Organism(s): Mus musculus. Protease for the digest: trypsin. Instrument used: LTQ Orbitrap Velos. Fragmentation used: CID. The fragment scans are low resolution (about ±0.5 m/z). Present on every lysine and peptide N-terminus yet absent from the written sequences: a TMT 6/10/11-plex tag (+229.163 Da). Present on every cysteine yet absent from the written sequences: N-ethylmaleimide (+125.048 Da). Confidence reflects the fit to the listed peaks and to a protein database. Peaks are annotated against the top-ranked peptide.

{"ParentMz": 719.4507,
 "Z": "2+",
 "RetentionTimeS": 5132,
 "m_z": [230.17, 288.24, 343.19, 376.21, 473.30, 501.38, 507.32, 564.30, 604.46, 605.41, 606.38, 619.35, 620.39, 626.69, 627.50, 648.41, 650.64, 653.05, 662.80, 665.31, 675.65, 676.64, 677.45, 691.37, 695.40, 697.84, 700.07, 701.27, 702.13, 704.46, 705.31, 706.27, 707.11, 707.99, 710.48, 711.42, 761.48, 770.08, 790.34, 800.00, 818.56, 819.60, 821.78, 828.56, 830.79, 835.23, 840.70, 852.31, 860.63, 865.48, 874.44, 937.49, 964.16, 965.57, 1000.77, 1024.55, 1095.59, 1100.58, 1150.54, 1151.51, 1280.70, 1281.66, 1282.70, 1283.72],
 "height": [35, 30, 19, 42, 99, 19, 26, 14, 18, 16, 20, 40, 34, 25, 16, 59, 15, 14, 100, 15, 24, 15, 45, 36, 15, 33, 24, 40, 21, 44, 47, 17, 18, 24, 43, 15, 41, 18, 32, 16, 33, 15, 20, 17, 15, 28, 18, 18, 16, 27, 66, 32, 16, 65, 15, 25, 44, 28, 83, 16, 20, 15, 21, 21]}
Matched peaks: 376.21 [y1 +K] | 677.45 [y4 +GFP] | 790.34 [y5 +L] | 937.49 [y6 +F] | 1024.55 [y7 +S] | 1095.59 [y8 +A] | 343.19 [b1 +I] | 501.38 [b3 +AS] | 648.41 [b4 +F] | 761.48 [b5 +L] | 818.56 [b6 +G] | 965.57 [b7 +F] | 473.30 [y2 or a3] | 710.48 [prec-18^2] | 819.60 [b6 13C]
Proposed peptide: IASFLGFPK, probability 99%
Modified residues: only the fixed ones
Formula: C65[13C]8H114N12[15N]2O15
Precursor mass error: +5.0 ppm
Bond coverage: 8 of 8
From protein: Protein mono-ADP-ribosyltransferase PARP14 (Parp14, Q2EMV9)
Position in protein: 1417-1425
Species: Mus musculus
Observed mass: 1436.887 Da
Order not shown by the fragments: none